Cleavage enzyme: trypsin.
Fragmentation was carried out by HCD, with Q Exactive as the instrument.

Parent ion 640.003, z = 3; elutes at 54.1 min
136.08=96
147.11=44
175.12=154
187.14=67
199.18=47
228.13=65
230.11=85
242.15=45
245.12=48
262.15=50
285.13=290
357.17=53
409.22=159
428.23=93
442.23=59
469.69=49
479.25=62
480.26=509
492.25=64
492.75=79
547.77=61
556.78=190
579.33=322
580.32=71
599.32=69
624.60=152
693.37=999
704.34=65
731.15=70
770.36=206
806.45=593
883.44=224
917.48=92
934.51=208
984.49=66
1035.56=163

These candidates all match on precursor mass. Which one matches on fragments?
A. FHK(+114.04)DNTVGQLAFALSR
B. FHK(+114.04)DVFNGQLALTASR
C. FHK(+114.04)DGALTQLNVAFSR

Candidate C.

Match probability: 99%
Fragment annotation: 175.12 [y1 +R]; 262.15 [y2 +S]; 409.22 [y3 +F]; 480.26 [y4 +A]; 579.33 [y5 +V]; 693.37 [y6 +N]; 806.45 [y7 +L]; 934.51 [y8 +Q]; 1035.56 [y9 +T]; 285.13 [b2 +FH]; 770.36 [b6]; 883.44 [b7 +L]; 442.23 [b7^2]; 984.49 [b8 +T]; 492.75 [b8^2]; 556.78 [b9^2 +Q]; 245.12 [y2-NH3]; 917.48 [y8-NH3]; 547.77 [b9-H2O^2]; 228.13 [int LN]; 230.11 [int TQ]; 242.15 [int QL]